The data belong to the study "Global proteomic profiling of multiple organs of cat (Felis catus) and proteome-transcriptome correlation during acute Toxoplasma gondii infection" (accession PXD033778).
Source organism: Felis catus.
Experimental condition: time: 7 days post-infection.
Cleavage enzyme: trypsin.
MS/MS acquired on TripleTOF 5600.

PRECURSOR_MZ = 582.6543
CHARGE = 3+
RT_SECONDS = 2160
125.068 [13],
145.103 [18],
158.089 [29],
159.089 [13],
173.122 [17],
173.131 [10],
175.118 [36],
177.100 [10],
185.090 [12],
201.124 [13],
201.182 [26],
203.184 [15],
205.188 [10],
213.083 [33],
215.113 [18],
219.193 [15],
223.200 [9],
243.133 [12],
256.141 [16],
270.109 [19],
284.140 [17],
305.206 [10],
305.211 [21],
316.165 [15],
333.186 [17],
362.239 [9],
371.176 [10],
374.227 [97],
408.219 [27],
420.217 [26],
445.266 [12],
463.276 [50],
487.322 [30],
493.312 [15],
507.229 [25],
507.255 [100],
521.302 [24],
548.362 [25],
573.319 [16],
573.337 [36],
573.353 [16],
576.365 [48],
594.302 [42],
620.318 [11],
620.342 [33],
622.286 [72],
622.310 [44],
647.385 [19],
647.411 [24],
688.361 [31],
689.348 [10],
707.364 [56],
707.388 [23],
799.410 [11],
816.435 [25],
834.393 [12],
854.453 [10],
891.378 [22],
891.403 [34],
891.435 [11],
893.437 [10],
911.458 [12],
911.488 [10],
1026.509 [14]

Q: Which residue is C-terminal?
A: Arginine, written R.

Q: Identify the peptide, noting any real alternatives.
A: [iTRAQ8plex]-TGLAPWQDGVLER
Certainty: 0.99
Alternative assignments: none close

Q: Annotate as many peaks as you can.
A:
- 175.118: y1
- 305.211: intact tag
- 445.266: b2-H2O
- 463.276: b2
- 548.362: a3
- 573.337: y5
- 576.365: b3
- 647.411: b4
- 688.361: y6
- 799.410: y7-NH3
- 816.435: y7